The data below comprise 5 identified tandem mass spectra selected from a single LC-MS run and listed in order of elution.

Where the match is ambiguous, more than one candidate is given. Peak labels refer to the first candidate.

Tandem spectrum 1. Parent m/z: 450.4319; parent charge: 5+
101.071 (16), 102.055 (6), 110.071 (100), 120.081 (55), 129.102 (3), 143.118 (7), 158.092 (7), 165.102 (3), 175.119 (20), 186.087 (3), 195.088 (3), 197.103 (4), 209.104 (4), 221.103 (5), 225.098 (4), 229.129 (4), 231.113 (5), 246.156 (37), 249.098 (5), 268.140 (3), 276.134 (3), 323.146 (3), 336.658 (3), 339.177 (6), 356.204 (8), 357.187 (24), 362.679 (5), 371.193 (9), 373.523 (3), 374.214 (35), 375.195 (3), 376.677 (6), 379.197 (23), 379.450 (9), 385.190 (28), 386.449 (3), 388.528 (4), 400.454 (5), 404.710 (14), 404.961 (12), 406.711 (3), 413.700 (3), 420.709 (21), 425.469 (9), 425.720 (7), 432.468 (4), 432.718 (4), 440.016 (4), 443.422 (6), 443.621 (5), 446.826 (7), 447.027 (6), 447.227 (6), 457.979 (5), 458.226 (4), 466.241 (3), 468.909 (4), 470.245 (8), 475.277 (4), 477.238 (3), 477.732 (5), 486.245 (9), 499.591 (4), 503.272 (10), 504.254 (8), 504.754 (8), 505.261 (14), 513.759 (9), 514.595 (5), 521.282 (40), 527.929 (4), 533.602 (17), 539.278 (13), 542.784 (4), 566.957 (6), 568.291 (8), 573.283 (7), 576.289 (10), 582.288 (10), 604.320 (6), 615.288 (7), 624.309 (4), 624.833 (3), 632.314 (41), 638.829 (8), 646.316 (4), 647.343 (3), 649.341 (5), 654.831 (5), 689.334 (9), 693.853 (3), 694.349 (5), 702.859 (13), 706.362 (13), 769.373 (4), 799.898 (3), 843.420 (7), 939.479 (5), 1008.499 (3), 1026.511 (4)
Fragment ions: 101.071 -> a1; 102.055 -> imm. E; 110.071 -> imm. H; 120.081 -> imm. F; 158.092 -> y1-NH3; 175.119 -> y1; 186.087 -> int GQ; 195.088 -> int HG; 197.103 -> int SH-CO; 209.104 -> int HA; 225.098 -> int SH; 229.129 -> y2-NH3; 246.156 -> y2; 268.140 -> b2-NH3; 276.134 -> int QF; 323.146 -> int QHG; 339.177 -> b3-NH3; 356.204 -> b3; 357.187 -> y3-NH3; 374.214 -> y3; 376.677 -> b6-NH3(2+); 385.190 -> b6(2+); 388.528 -> b10(3+); 413.700 -> y7-NH3(2+); 420.709 -> b7(2+); 446.826 -> p-NH3(5+); 447.027 -> p-NH3(5+) iso1; 447.227 -> p-NH3(5+) iso2; 466.241 -> int SHLQ; 468.909 -> b12(3+); 470.245 -> b8(2+); 475.277 -> a4; 477.732 -> y8-NH3(2+); 486.245 -> y8(2+); 503.272 -> b4; 504.254 -> y4-NH3; 504.754 -> b9-H2O(2+); 505.261 -> y4-NH3 iso1; 513.759 -> b9(2+); 514.595 -> b13(3+); 521.282 -> y4; 533.602 -> b14(3+); 539.278 -> y14(3+); 542.784 -> y9(2+); 573.283 -> b10-H2O(2+); 576.289 -> b15(3+); 582.288 -> b10(2+); 604.320 -> a5; 615.288 -> b5-NH3; 632.314 -> b5; 638.829 -> b11(2+); 646.316 -> y11-NH3(2+); 649.341 -> y5; 654.831 -> y11(2+); 689.334 -> y6-NH3; 693.853 -> b12-H2O(2+); 694.349 -> b12-NH3(2+); 702.859 -> b12(2+); 706.362 -> y6; 769.373 -> b6; 799.898 -> b14(2+); 843.420 -> y7; 939.479 -> b8; 1008.499 -> b9-H2O; 1026.511 -> b9
Match: QRAFEHAVSHLQHGQFQAR isolated at M+1
Estimated confidence: secure
Also possible: n/a
Backbone bonds with an ion: 16 of 18 | Protein: Perilipin-4 (PLIN4, Q96Q06) | Neutral mass: 2247.123 Da (M+1 peak)

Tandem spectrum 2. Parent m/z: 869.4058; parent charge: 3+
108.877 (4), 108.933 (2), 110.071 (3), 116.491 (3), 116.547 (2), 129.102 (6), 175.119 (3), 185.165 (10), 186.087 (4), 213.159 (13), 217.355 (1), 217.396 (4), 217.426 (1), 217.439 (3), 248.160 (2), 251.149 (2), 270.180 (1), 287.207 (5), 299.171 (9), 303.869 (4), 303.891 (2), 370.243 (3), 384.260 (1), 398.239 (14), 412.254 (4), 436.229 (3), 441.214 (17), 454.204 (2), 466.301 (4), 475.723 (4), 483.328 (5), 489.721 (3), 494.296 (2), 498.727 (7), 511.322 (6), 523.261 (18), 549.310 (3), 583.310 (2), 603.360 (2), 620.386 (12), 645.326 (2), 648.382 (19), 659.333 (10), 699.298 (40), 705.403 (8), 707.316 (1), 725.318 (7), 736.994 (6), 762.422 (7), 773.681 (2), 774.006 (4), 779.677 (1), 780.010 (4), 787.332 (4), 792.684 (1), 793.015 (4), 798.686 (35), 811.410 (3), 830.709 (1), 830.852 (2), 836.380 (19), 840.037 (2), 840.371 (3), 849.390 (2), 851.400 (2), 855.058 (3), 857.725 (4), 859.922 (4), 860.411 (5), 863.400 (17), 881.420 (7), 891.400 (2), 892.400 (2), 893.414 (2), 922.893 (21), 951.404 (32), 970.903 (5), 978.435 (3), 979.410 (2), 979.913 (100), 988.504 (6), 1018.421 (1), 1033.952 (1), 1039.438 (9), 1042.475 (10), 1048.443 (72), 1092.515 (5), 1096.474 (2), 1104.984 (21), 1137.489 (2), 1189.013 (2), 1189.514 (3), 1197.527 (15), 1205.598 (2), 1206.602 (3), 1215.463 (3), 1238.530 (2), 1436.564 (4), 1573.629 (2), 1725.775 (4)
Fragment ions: 110.071 -> imm. H; 175.119 -> y1; 185.165 -> a2; 186.087 -> int GQ; 213.159 -> b2; 251.149 -> int LH; 270.180 -> b3; 299.171 -> int LGQ; 370.243 -> a4; 398.239 -> b4; 412.254 -> int LGQL; 436.229 -> int GQLH; 441.214 -> y7(2+); 483.328 -> a5; 489.721 -> y8-H2O(2+); 494.296 -> b5-NH3; 498.727 -> y8(2+); 511.322 -> b5; 523.261 -> y4; 620.386 -> a6; 648.382 -> b6; 705.403 -> b7; 707.316 -> y13(2+); 725.318 -> y6; 762.422 -> b8; 779.677 -> y22(3+); 780.010 -> y22(3+) iso1; 787.332 -> y14(2+); 798.686 -> y23(3+); 830.852 -> y15(2+); 836.380 -> y24(3+); 863.400 -> b18(2+); 881.420 -> y7; 922.893 -> y17(2+); 951.404 -> y18(2+); 970.903 -> y19-H2O(2+); 978.435 -> y8-H2O; 979.913 -> y19(2+); 1033.952 -> b21-NH3(2+); 1039.438 -> y20-H2O(2+); 1042.475 -> b21(2+); 1048.443 -> y20(2+); 1096.474 -> y21-NH3(2+); 1104.984 -> y21(2+); 1137.489 -> y10-NH3; 1189.013 -> y23-NH3(2+); 1189.514 -> y23-NH3(2+) iso1; 1197.527 -> y23(2+); 1238.530 -> y11-NH3; 1725.775 -> b18
Match: VLGQLHGGPSSC[+57.0215]SATGTN[+0.9840]RSDQYGR
Estimated confidence: secure
Also possible: n/a
Backbone bonds with an ion: 16 of 24 | Protein: Protease 1 (P15636) | Neutral mass: 2605.196 Da

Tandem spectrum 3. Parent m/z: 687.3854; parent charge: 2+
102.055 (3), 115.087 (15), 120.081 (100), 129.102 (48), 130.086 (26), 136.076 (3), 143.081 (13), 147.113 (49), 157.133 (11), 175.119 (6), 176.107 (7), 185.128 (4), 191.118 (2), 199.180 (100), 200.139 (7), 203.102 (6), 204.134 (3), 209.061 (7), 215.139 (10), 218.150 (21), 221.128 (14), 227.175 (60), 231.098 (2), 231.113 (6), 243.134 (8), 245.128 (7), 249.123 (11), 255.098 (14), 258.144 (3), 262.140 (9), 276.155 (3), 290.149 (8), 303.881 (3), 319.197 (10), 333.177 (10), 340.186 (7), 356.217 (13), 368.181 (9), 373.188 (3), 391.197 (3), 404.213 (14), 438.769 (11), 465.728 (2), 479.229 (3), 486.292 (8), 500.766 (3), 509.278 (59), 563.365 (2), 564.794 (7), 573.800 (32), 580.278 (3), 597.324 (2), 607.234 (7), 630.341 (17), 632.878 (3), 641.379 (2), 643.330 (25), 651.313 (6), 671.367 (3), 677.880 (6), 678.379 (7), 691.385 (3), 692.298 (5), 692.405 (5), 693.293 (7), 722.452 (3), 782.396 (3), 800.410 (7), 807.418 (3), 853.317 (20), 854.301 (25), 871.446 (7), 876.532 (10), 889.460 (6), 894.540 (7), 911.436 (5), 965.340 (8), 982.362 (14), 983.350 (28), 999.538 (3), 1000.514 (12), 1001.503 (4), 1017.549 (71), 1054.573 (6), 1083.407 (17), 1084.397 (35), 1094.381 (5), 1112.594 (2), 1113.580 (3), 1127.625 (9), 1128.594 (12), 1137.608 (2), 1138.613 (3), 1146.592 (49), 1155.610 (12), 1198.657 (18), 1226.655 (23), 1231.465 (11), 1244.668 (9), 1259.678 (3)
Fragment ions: 102.055 -> imm. E; 129.102 -> y1-H2O; 130.086 -> y1-NH3; 147.113 -> y1; 199.180 -> a2; 200.139 -> y2-H2O; 215.139 -> int IE-CO; 218.150 -> y2; 227.175 -> b2; 243.134 -> int IE; 319.197 -> y3; 340.186 -> int IEP; 356.217 -> b3; 404.213 -> y7(2+); 438.769 -> b8-H2O(2+); 479.229 -> y4; 500.766 -> y9-NH3(2+); 509.278 -> y9(2+); 564.794 -> y10-H2O(2+); 573.800 -> y10(2+); 580.278 -> y5; 630.341 -> y11(2+); 651.313 -> y6; 677.880 -> p-H2O(2+); 678.379 -> p-H2O(2+) iso1; 722.452 -> b6; 807.418 -> y7; 876.532 -> b8-H2O; 894.540 -> b8; 999.538 -> y9-H2O; 1000.514 -> y9-NH3; 1017.549 -> y9; 1054.573 -> b9; 1127.625 -> a10; 1137.608 -> b10-H2O; 1138.613 -> b10-H2O iso1; 1146.592 -> y10; 1155.610 -> b10; 1198.657 -> a11; 1226.655 -> b11; 1259.678 -> y11
Match: LIEPLRATC[+57.0215]TAK isolated at M+1
Estimated confidence: secure
Also possible: n/a
Backbone bonds with an ion: 10 of 11 | Protein: Cullin-associated NEDD8-dissociated protein 2 (CAND2, O75155) | Neutral mass: 1372.756 Da (M+1 peak)

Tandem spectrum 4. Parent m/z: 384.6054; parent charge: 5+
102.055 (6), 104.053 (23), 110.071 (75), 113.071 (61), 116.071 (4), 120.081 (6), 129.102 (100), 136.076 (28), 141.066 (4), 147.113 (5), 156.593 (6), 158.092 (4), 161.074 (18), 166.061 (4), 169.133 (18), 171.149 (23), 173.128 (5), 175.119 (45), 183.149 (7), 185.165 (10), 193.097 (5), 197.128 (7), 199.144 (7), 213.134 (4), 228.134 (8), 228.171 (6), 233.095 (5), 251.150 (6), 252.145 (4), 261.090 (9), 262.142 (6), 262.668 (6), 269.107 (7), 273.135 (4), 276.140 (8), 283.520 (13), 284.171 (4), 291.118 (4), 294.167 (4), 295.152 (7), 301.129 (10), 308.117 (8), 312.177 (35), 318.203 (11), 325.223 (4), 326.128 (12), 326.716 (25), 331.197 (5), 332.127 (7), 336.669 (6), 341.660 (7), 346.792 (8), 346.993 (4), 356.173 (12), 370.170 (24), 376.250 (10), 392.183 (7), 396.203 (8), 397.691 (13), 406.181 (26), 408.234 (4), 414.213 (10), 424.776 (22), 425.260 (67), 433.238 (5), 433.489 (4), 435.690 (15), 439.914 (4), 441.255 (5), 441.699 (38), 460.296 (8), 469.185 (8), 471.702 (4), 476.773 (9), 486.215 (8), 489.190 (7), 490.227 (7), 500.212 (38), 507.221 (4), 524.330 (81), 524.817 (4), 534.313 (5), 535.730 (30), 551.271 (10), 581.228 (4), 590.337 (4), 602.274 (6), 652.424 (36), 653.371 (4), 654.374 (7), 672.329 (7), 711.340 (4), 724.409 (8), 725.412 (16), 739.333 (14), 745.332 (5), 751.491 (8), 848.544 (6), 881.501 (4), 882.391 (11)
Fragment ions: 102.055 -> imm. E; 104.053 -> imm. M; 110.071 -> imm. H; 136.076 -> imm. Y; 156.593 -> y2(2+); 158.092 -> y1-NH3; 161.074 -> a2; 169.133 -> int PV-CO; 175.119 -> y1; 197.128 -> int PV; 213.134 -> y3(2+); 228.171 -> int VK; 233.095 -> int ME-CO; 251.150 -> int LH; 261.090 -> int ME; 262.668 -> y4(2+); 269.107 -> int MH; 273.135 -> int HY-CO; 283.520 -> y7(3+); 294.167 -> y2-H2O; 295.152 -> y2-NH3; 301.129 -> int HY; 308.117 -> b3-H2O; 312.177 -> y2; 318.203 -> y5-NH3(2+); 325.223 -> int PVK; 326.128 -> b3; 326.716 -> y5(2+); 332.127 -> int MEA; 346.792 -> y14(5+); 346.993 -> y14(5+) iso1; 370.170 -> b6(2+); 376.250 -> y6(2+); 408.234 -> y3-NH3; 414.213 -> int HYL; 424.776 -> y7(2+); 425.260 -> y3; 435.690 -> b7(2+); 460.296 -> y8(2+); 469.185 -> int HMEA; 489.190 -> b4; 500.212 -> b8(2+); 524.330 -> y4; 524.817 -> y9(2+); 535.730 -> b9(2+); 551.271 -> int HYLH; 590.337 -> y10(2+); 602.274 -> b5; 652.424 -> y5; 711.340 -> a6; 739.333 -> b6; 751.491 -> y6; 848.544 -> y7
Match: GMHYLHMEAPVKVIHR isolated at M+1
Estimated confidence: secure
Also possible: n/a
Backbone bonds with an ion: 14 of 15 | Protein: Mitogen-activated protein kinase kinase kinase 20 (MAP3K20, Q9NYL2) | Neutral mass: 1917.991 Da (M+1 peak)

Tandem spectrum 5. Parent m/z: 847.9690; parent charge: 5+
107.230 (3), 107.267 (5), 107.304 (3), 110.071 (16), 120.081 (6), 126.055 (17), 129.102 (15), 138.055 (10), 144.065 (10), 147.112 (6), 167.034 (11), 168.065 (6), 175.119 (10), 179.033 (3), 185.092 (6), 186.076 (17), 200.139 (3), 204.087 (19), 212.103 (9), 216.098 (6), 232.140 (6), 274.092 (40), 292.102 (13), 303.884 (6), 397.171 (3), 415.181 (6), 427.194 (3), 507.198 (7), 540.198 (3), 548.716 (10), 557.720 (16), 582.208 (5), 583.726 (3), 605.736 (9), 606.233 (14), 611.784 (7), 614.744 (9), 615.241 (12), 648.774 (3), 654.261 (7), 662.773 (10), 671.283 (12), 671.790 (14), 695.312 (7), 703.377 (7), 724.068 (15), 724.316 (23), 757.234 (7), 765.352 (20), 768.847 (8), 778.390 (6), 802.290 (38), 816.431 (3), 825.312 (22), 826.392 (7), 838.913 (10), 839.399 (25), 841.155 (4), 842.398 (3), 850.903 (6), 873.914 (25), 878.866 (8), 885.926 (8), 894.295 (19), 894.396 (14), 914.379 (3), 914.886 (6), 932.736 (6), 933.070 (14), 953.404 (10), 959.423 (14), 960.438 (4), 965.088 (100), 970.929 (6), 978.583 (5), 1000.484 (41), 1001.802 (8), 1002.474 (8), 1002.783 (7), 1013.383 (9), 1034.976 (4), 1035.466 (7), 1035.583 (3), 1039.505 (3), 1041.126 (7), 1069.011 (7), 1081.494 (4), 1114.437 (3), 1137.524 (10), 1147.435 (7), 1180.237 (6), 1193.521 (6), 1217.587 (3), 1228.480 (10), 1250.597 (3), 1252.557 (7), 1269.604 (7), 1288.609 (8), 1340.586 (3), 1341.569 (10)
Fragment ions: 110.071 -> imm. H; 120.081 -> imm. F; 175.119 -> y1; 212.103 -> int PN; 216.098 -> int NT; 427.194 -> int PNTN; 507.198 -> b9(2+); 540.198 -> b5; 548.716 -> b10-H2O(2+); 557.720 -> b10(2+); 582.208 -> y4; 605.736 -> b11-H2O(2+); 606.233 -> b11-NH3(2+); 614.744 -> b11(2+); 615.241 -> b11(2+) iso1; 662.773 -> b12-NH3(2+); 671.283 -> b12(2+); 671.790 -> b12(2+) iso1; 695.312 -> y11(2+); 757.234 -> int PDSC[+57.0215]C[+57.0215]H; 768.847 -> y12(2+); 802.290 -> b7; 825.312 -> y6; 873.914 -> y14(2+); 894.396 -> y22(3+); 932.736 -> y23(3+); 933.070 -> y23(3+) iso1; 953.404 -> y7; 965.088 -> y24(3+); 1000.484 -> y17(2+); 1002.783 -> y25(3+); 1013.383 -> b9; 1069.011 -> y18(2+); 1114.437 -> b10; 1137.524 -> y9; 1228.480 -> b11; 1252.557 -> y10; 1341.569 -> b12
Match: GC[+57.0215]GQHFDPNTNLPDSC[+57.0215]C[+57.0215]HHPGVPIFHDALKGWSC[+57.0215]C[+57.0215]R isolated at M+2
Estimated confidence: secure
Also possible: n/a
Backbone bonds with an ion: 19 of 35 | Protein: Integrin beta-1-binding protein 2 (ITGB1BP2, Q9UKP3) | Neutral mass: 4234.809 Da (M+2 peak)

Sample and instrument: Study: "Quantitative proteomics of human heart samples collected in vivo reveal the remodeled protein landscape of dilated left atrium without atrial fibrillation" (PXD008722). The sample was obtained from Homo sapiens. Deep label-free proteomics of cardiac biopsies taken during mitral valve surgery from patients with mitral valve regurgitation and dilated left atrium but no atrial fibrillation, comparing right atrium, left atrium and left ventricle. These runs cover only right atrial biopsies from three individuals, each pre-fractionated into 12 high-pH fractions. Sample details: material: right atrium biopsy; clinical group: mitral valve regurgitation; fraction: 5. Digest: trypsin. The mass spectrometer used was Q Exactive, with HCD as the fragmentation method.